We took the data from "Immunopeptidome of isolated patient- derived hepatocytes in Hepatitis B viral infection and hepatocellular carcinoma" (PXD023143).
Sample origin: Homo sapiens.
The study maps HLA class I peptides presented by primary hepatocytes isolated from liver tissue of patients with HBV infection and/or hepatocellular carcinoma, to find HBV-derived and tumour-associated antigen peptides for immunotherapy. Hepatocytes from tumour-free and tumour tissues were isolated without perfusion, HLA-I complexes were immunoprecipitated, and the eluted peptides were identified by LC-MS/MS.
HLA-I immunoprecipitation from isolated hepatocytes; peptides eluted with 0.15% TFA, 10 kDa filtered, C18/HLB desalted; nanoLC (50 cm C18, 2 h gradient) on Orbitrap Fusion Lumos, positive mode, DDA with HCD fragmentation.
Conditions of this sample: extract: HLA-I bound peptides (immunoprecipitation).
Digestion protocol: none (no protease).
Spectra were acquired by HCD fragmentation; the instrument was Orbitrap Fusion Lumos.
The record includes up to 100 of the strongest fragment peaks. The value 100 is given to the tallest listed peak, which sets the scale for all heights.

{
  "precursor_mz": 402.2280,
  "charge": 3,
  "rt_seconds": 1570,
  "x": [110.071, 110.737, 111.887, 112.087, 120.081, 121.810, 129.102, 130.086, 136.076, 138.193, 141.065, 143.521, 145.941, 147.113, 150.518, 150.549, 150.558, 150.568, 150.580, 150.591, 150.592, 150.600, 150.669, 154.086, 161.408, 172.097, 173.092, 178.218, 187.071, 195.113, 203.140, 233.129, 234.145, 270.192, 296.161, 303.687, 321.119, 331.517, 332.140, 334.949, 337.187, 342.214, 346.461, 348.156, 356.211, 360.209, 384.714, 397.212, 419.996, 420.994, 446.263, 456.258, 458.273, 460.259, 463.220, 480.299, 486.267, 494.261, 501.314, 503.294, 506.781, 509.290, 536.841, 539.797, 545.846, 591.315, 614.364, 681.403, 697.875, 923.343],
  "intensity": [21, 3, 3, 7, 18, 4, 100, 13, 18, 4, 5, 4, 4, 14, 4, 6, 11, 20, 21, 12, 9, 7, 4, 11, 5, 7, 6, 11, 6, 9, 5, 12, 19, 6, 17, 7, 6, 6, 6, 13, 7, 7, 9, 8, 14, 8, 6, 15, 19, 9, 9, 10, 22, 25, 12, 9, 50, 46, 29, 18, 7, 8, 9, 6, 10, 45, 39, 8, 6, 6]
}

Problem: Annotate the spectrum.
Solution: 147.113 y1 +K, 234.145 y2 +S, 397.212 y3 +Y, 494.261 y4 +P, 591.315 y5 +P, 296.161 y5²⁺, 360.209 y6²⁺ +K, 270.192 b2 +RL, 486.267 b4 +SE, 614.364 b5 +K, 356.211 b6²⁺ +P, 129.102 y1-H2O, 130.086 y1-NH3, 458.273 a4, 348.156 int PYS, 112.087 imm(R-NH3), 136.076 imm(Y)

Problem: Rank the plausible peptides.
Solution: RLSEKPPYSK (99%)